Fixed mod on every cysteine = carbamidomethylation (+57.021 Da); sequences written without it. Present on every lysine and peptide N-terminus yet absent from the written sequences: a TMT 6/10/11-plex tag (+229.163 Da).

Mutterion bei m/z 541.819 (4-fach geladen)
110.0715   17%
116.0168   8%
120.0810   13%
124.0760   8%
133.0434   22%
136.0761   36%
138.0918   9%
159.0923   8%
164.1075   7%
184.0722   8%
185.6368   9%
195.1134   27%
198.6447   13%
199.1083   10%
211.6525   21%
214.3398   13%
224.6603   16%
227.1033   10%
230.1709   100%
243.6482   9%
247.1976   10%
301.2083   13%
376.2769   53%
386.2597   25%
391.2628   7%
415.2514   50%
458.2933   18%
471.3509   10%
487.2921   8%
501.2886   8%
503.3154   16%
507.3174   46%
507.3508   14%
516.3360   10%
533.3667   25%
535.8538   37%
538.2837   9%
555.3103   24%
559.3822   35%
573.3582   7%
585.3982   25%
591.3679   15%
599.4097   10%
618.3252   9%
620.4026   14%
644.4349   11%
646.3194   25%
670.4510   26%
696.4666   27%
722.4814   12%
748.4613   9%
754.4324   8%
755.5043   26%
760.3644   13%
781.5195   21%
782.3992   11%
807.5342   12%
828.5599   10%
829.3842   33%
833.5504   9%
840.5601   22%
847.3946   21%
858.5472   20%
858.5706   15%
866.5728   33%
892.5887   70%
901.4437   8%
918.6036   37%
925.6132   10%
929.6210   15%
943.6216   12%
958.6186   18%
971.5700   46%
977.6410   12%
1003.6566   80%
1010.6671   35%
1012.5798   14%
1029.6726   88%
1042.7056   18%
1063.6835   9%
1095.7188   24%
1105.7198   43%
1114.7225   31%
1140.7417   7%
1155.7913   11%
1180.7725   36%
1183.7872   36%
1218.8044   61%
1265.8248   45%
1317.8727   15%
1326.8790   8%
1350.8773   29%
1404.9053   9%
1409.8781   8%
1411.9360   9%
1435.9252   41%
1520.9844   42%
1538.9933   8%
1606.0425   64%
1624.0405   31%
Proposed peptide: ANACNSVIKQLMK
ID confidence: 99%
Modifications: only the fixed ones
Elemental formula: C85[13C]12H169N22[15N]3O25S2
Calculated monoisotopic mass: 2163.2477 Da
Explained intensity: 25%
Bonds covered: 11 of 12
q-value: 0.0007
From protein: Sarcoplasmic/endoplasmic reticulum calcium ATPase 2 (ATP2A2, P16615)
Residues: 468-480
Measured neutral mass: 2163.247 Da
Matched peaks:
mz,ion
376.2769,y_1
507.3174,y_2
620.4026,y_3
748.4613,y_4
1105.7198,y_5
1218.8044,y_6
1317.8727,y_7
1404.9053,y_8
301.2083,b_1
415.2514,b_2
646.3194,b_4
760.3644,b_5
847.3946,b_6
829.3842,b_6-H2O
458.2933,a_3
618.3252,a_4
133.0434,imm(C(cam))
230.1709,cleaved tag

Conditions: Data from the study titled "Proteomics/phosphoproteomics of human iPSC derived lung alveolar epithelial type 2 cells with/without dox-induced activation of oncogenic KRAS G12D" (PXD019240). Sampled organism(s): Homo sapiens. The enzyme used for digestion was trypsin. Instrument for these spectra: Q Exactive HF-X. Where isotope peaks gave a fragment's charge, it was converted to its singly charged m/z.